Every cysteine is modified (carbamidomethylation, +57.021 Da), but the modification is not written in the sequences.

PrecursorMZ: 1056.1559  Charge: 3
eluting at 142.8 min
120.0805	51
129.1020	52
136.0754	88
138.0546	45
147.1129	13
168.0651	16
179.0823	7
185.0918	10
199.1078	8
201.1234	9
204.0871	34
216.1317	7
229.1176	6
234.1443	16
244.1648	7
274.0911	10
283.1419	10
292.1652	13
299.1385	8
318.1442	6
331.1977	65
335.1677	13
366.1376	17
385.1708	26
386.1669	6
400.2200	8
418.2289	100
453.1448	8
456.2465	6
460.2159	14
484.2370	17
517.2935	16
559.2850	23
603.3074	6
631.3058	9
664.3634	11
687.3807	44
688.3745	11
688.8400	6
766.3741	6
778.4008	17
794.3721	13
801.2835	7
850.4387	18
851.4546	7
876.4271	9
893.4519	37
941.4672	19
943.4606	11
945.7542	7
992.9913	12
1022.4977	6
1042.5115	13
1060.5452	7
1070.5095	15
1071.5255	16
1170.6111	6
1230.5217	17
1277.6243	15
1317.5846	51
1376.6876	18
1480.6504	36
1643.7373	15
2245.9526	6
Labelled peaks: 147.1129 -> y1 +K, 234.1443 -> y2 +S, 331.1977 -> y3 +P, 418.2289 -> y4 +S, 517.2935 -> y5 +V, 664.3634 -> y6 +F, 778.4008 -> y7 +N, 941.4672 -> y8 +Y, 1070.5095 -> y9 +E, 1230.5217 -> y10 +C, 1317.5846 -> y11 +S, 1480.6504 -> y12 +Y, 1643.7373 -> y13 +Y, 335.1677 -> b2 +(+43.01)-YK, 794.3721 -> b6, 893.4519 -> b7 +V, 1277.6243 -> b11, 1376.6876 -> b12 +V, 688.8400 -> b12^2+, 129.1020 -> y1-H2O, 216.1317 -> y2-H2O, 400.2200 -> y4-H2O, 318.1442 -> b2-NH3, 876.4271 -> b7-NH3, 179.0823 -> a1, 185.0918 -> SP internal, 199.1078 -> PT internal, 201.1234 -> EV-CO internal, 229.1176 -> EV internal, 385.1708 -> PTGE internal, 453.1448 -> CEY internal, 460.2159 -> PFSQ internal, 484.2370 -> PTGEV internal, 559.2850 -> PFSQV internal, 631.3058 -> PTGEVF internal, 120.0805 -> imm. F, 136.0754 -> imm. Y
Call: (+43.01)-YKPFSQVPTGEVFYYSCEYNFVSPSK
Assignment confidence: 70%
Neutral mass: 3165.446 Da

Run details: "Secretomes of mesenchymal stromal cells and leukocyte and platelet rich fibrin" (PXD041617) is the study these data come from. Organism: Homo sapiens. Recorded for this sample: material: L-PRF conditioned medium; extract: conditioned medium, 3 kDa ultrafiltration. Protease for the digest: trypsin. Instrument: LTQ Orbitrap Elite (fragmentation by HCD).